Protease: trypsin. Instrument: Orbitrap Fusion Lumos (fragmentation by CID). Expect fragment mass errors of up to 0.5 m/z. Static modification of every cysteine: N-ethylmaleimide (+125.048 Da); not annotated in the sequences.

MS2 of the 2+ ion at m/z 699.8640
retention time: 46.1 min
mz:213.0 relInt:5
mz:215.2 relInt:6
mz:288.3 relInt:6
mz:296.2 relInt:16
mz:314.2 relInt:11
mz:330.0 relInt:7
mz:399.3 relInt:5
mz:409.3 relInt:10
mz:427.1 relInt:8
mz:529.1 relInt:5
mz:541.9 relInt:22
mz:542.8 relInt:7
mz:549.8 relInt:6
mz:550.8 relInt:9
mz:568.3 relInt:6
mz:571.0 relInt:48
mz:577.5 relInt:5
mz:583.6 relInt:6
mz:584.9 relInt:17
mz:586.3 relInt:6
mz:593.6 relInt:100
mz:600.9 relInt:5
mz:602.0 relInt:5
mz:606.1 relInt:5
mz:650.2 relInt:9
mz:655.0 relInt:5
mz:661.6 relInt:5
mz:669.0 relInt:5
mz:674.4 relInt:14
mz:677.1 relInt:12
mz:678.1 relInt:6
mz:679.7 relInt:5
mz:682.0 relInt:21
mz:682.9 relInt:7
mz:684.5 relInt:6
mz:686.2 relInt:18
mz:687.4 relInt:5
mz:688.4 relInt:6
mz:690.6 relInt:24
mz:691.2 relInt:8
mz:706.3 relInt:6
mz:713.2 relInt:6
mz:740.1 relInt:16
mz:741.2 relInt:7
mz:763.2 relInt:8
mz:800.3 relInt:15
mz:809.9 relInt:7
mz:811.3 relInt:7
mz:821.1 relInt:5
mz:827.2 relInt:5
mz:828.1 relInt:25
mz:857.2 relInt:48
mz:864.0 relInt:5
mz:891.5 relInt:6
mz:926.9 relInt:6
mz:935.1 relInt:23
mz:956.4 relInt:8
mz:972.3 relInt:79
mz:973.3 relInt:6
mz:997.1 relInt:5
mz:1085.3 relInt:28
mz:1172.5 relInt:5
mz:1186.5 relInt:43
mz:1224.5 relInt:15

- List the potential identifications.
  VITIDGNDPDAIR
P(correct): 99%

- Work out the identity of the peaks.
  213.0	b2+
296.2	b3-H2O+
314.2	b3+
409.3	b4-H2O+
427.1	b4+
541.9	b5+
542.8	b5+ isotope
571.0	y5+
593.6	y11++
650.2	y12++
686.2	y6+
690.6	precursor-H2O++
713.2	b7+
800.3	y7+
811.3	b8-NH3+
828.1	b8+
857.2	y8+
972.3	y9+
973.3	y9+ isotope
1085.3	y10+
1186.5	y11+
1224.5	b12+

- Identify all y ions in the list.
  y5, y6, y7, y8, y9, y10, y11 and y12.

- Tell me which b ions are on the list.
  b2, b3, b4, b5, b7, b8 and b12.

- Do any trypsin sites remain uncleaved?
  It has none.

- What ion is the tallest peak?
  It is y11++ at m/z 593.6: the last 11 residues (TIDGNDPDAIR), charge 2+.